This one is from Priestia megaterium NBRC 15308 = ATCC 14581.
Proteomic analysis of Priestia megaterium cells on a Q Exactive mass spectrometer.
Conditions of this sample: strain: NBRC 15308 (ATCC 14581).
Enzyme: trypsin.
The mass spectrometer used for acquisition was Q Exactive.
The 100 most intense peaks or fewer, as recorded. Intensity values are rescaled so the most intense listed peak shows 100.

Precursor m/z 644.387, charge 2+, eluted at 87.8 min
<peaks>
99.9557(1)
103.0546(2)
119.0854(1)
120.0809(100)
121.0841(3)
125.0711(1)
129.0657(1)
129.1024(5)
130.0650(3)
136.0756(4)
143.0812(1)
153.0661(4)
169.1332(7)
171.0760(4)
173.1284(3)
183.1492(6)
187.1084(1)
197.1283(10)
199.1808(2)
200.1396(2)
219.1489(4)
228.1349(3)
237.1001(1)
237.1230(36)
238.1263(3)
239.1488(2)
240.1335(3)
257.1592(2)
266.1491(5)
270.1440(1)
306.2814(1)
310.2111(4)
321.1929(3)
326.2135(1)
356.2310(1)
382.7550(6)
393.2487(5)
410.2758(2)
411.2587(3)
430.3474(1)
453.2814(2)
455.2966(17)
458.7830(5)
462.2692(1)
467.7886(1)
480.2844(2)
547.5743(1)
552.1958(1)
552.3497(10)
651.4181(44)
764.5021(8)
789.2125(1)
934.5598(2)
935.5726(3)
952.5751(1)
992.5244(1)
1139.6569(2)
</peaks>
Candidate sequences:
1. KQVVPVLTSVFA	0.99
Cleavages seen: 8 of 11 | Source protein: Probable manganese-dependent inorganic pyrophosphatase (ppaC, A0A0B6AIG3) | Location: 297-308 | Taxon: Priestia megaterium | Residues whose order the peaks leave open: K1-Q2, T8-S9, F11-A12
Peaks accounted for: 120.0809 (immonium F), 121.0841 (immonium F isotope), 169.1332 (internal VP-CO), 187.1084 (internal SV), 197.1283 (internal VP), 200.1396 (internal QV-CO), 228.1349 (internal QV), 237.1230 (y2), 238.1263 (y2 isotope), 239.1488 (b2-H2O), 240.1335 (b2-NH3), 257.1592 (b2), 310.2111 (internal PVL), 326.2135 (b6++), 356.2310 (b3), 382.7550 (b7++), 411.2587 (internal PVLT), 455.2966 (b4), 467.7886 (b9-H2O++), 552.3497 (b5), 651.4181 (b6), 764.5021 (b7), 952.5751 (b9)